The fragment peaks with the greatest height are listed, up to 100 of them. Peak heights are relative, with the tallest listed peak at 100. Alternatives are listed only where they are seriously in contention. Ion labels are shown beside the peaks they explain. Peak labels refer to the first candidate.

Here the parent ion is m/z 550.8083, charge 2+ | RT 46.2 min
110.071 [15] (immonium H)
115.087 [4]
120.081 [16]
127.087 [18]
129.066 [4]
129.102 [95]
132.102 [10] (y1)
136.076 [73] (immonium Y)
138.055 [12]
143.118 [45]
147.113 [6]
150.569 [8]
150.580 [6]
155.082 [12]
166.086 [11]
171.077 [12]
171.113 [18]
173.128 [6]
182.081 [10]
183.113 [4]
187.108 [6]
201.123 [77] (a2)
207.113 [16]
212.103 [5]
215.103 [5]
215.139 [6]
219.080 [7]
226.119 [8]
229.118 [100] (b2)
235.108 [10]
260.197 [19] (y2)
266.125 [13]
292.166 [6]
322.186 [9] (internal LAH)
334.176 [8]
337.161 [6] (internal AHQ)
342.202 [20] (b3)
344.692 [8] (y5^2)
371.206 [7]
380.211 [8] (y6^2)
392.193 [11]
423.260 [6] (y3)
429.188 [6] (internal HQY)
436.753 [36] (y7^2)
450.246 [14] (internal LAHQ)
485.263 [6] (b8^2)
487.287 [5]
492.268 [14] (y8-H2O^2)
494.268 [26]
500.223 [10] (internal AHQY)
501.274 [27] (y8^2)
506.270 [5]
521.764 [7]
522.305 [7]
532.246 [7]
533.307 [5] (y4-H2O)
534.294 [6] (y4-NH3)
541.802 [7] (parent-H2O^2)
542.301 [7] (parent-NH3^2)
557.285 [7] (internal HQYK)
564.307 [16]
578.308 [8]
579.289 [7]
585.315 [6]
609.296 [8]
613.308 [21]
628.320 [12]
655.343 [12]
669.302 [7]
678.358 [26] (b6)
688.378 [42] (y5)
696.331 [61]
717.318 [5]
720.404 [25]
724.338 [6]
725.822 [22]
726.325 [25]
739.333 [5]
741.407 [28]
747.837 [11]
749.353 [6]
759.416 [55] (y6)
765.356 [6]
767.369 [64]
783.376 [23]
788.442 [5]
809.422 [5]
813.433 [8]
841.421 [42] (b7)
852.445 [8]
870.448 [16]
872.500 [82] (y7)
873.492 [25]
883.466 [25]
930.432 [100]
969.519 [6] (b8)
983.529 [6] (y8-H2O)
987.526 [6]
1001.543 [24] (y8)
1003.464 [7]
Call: VELAHQYKL - 0.99
Mods: none
Calculated mass: 1099.6026 Da
Mass error: -0.5 ppm
Backbone bonds with an ion: 7 of 8
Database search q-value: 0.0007
Species: Homo sapiens
Neutral mass: 1099.602 Da

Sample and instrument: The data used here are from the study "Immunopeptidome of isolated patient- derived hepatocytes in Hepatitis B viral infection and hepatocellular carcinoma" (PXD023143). Sample from Homo sapiens. The workflow contained no protease digestion step. The measurements used Orbitrap Fusion Lumos as the mass spectrometer and HCD for fragmentation.